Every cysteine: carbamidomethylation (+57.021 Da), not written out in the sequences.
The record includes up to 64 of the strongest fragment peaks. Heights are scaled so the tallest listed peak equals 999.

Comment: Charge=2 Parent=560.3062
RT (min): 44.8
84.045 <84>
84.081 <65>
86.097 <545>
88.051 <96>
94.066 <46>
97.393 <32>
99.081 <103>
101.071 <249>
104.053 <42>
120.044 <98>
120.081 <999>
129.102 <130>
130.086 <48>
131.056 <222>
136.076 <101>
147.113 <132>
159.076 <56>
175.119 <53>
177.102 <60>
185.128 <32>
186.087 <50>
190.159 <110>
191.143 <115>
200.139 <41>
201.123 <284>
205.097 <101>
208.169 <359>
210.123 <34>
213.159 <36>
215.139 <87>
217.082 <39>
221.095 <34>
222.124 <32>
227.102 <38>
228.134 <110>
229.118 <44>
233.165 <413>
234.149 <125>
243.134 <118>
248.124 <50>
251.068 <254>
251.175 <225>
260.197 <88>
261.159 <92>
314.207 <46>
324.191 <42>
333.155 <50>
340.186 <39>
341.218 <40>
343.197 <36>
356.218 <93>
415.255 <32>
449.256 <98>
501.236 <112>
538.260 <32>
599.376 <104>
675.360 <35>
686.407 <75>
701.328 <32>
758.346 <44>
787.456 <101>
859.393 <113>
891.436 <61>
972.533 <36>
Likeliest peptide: FGQTSPEILK [0.99]
Precursor error: +0.6 ppm; Matched intensity: 42%; Cleavages seen: 7 of 9; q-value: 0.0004; Protein match: acid phosphatase (PLOB_00014427, A0ABN8R7T8); Protein's organism: Porites lobata
Assignments:
147.113 → y1
260.197 → y2
599.376 → y5
686.407 → y6
787.456 → y7
972.533 → y9
205.097 → b2
333.155 → b3
129.102 → y1-H2O
130.086 → y1-NH3
449.256 → y8-H2O^2
177.102 → a2
340.186 → int(PEI)
356.218 → int(EIL)
84.045 → Imm-E-H2O
84.081 → Imm-K-NH3
86.097 → Imm-L/I
101.071 → Imm-Q
120.081 → Imm-F

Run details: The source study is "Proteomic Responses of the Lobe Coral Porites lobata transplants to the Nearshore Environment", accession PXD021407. organism=Porites lobata. The proteins underwent trypsin digestion. Instrument: Q Exactive (fragmentation by HCD).